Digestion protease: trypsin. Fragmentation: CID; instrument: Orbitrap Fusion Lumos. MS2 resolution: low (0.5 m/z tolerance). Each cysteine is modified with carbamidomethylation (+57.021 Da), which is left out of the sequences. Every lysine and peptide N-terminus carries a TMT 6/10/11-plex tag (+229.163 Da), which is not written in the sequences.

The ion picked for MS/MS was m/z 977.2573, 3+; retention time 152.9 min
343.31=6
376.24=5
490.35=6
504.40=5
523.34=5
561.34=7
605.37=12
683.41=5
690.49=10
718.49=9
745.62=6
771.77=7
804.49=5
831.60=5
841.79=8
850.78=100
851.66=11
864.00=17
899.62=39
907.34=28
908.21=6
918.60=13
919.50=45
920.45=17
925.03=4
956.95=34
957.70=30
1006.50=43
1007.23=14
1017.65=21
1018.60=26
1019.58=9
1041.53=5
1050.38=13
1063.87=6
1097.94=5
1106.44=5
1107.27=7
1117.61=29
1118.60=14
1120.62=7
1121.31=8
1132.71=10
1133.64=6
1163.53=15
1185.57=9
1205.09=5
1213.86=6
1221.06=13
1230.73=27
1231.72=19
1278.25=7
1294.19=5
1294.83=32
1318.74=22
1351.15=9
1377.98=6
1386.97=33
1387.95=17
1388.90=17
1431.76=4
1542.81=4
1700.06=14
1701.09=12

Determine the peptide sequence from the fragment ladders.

Charge 3+ and m/z 977.2573 put the neutral mass of the precursor at 2928.750 Da.

Take water plus a proton (19.018) as the start and read the y series from the C-terminus:
y1 376.24: +357.22 = K(+229.16)
y2 504.40: +128.16 = Q
y3 605.37: +100.97 = T
y4 718.49: +113.12 = L/I
y5 831.60: +113.11 = L/I
y6 918.60: +87.00 = S
y7 1017.65: +99.05 = V
y8 1132.71: +115.06 = D
y? 1700.06: +567.35 = an unread stretch
Beyond the last y ion, up to the whole peptide (MH+): 1229.70 = an unread stretch

In the b series, reading runs from the N-terminus and begins at a proton (1.007):
b1 343.31: +342.30 = L/I with the terminal +229.16
b2 490.35: +147.04 = F
b3 561.34: +70.99 = A
b4 690.49: +129.15 = E
b5 804.49: +114.00 = N
b6 919.50: +115.01 = D
b7 1018.60: +99.10 = V
b8 1117.61: +99.01 = V
b9 1230.73: +113.12 = L/I

The steps fix LFAENDVVL(567.35 Da)DVSLLTQK, where a mass stands for residues that they leave open. L is written for L/I.

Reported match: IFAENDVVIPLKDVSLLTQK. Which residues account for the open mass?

PLK(+229.16) weighs 567.395, for the gap of 567.35.
The whole peptide comes to 2928.751 Da, against 2928.750 measured.

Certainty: 99%
Matched peaks:
343.31	b1
376.24	y1
490.35	b2
504.40	y2
561.34	b3
605.37	y3
690.49	b4
718.49	y4
745.62	y9 2+
804.49	b5
831.60	y5
850.78	y11 2+
899.62	b12 2+
907.34	y12 2+
918.60	y6
919.50	b6
920.45	b6 M+1
956.95	y13 2+ or b13 2+
1006.50	y14 2+ or b14 2+
1017.65	y7
1018.60	b7
1019.58	b7 M+1
1050.38	b15 2+
1063.87	y15 2+
1117.61	b8
1118.60	b8 M+1
1120.62	y16 2+
1132.71	y8
1133.64	y8 M+1
1163.53	b17 2+
1185.57	y17 2+
1213.86	b18 2+
1221.06	y18 2+
1230.73	b9
1231.72	b9 M+1
1294.19	y19 2+
1700.06	y11
1701.09	y11 M+1